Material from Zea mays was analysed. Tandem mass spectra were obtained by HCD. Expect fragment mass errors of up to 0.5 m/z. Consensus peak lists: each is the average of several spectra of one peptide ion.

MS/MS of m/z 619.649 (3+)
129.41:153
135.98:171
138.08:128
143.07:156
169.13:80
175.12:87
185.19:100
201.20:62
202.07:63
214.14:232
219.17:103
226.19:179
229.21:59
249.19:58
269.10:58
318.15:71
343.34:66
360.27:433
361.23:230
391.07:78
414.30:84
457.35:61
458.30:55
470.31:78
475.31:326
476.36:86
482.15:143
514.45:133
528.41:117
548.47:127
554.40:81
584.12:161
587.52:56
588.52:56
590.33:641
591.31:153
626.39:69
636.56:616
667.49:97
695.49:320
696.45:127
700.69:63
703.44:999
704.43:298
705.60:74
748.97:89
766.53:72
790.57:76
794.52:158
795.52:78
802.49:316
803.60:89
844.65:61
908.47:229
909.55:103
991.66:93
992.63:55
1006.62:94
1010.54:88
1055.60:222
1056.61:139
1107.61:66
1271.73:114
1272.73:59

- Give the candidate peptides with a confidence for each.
  AAAM[Oxidation]PKPPAGFVLDDQGR
Certainty: 0.99

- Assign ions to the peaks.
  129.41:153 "?"
135.98:171 "?"
138.08:128 "?"
143.07:156 "b2"
169.13:80 "?"
175.12:87 "y1"
185.19:100 "?"
201.20:62 "?"
202.07:63 "?"
214.14:232 "b3"
219.17:103 "?"
226.19:179 "?"
229.21:59 "?"
249.19:58 "?"
269.10:58 "?"
318.15:71 "?"
343.34:66 "?"
360.27:433 "y3"
361.23:230 "?"
391.07:78 "b8++"
414.30:84 "?"
457.35:61 "y4-H2O"
458.30:55 "?"
470.31:78 "?"
475.31:326 "y4"
476.36:86 "y4 isotope"
482.15:143 "?"
514.45:133 "?"
528.41:117 "b11++"
548.47:127 "?"
554.40:81 "?"
584.12:161 "?"
587.52:56 "?"
588.52:56 "?"
590.33:641 "y5"
591.31:153 "y5 isotope"
626.39:69 "?"
636.56:616 "y12++"
667.49:97 "?"
695.49:320 "?"
696.45:127 "?"
700.69:63 "y13++"
703.44:999 "y6"
704.43:298 "y6 isotope"
705.60:74 "?"
748.97:89 "y14++"
766.53:72 "?"
790.57:76 "?"
794.52:158 "?"
795.52:78 "?"
802.49:316 "y7"
803.60:89 "y7 isotope"
844.65:61 "?"
908.47:229 "b10"
909.55:103 "b10 isotope"
991.66:93 "?"
992.63:55 "?"
1006.62:94 "y9"
1010.54:88 "?"
1055.60:222 "b11"
1056.61:139 "b11 isotope"
1107.61:66 "?"
1271.73:114 "y12"
1272.73:59 "y12 isotope"

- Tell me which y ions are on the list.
  y1, y3, y4, y5, y6, y7, y9, y12, y13 and y14.

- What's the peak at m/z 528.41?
  For m/z 528.41, the assignment is b11++: the first 11 residues (AAAMPKPPAGF), charge 2+.